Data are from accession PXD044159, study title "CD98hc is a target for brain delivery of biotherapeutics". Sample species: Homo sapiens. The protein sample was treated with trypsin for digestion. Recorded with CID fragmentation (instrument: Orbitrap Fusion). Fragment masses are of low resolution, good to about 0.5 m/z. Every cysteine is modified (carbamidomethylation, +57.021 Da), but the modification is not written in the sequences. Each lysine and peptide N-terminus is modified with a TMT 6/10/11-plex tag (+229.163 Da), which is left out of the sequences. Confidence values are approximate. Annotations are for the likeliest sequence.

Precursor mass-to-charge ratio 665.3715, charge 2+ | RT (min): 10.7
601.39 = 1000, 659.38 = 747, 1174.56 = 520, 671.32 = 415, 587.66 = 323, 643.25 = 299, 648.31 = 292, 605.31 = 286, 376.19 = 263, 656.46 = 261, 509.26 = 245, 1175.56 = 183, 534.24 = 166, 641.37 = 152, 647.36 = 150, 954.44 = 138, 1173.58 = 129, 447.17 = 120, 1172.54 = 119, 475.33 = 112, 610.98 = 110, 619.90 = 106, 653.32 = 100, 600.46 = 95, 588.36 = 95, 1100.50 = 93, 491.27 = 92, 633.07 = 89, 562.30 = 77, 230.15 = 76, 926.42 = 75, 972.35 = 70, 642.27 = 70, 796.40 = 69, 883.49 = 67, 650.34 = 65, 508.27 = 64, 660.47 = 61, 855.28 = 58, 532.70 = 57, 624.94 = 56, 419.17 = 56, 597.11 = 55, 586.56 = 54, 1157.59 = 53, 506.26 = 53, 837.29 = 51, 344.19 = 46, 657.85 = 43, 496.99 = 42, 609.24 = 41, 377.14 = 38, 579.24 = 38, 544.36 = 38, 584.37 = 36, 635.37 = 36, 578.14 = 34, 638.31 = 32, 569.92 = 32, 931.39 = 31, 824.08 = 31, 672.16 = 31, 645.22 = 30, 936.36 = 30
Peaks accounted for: 376.19 y1 +K | 475.33 y2 +V | 562.30 y3 +S | 659.38 y4 +P | 796.40 y5 +H | 883.49 y6 +S | 447.17 b2 +GC | 534.24 b3 +S | 671.32 b4 +H | 855.28 b6 +PS | 954.44 b7 +V | 544.36 y3-H2O | 641.37 y4-H2O | 653.32 b4-H2O | 837.29 b6-H2O | 936.36 b7-H2O | 419.17 a2 | 506.26 a3 | 643.25 a4 | 926.42 a7 | 656.46 p-H2O++ | 377.14 y1 M+1 | 642.27 y4-H2O M+1 | 660.47 y4 M+1 | 672.16 b4 M+1
Peptide call: GCSHPSVK
Match confidence: 99%
Modifications: only the fixed ones | Calculated mass: 1328.7277 Da | Precursor mass error: +0.6 ppm | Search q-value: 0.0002 | Protein's organism: Homo sapiens | Neutral mass: 1328.728 Da | Residues the ladder does not order: G1-C2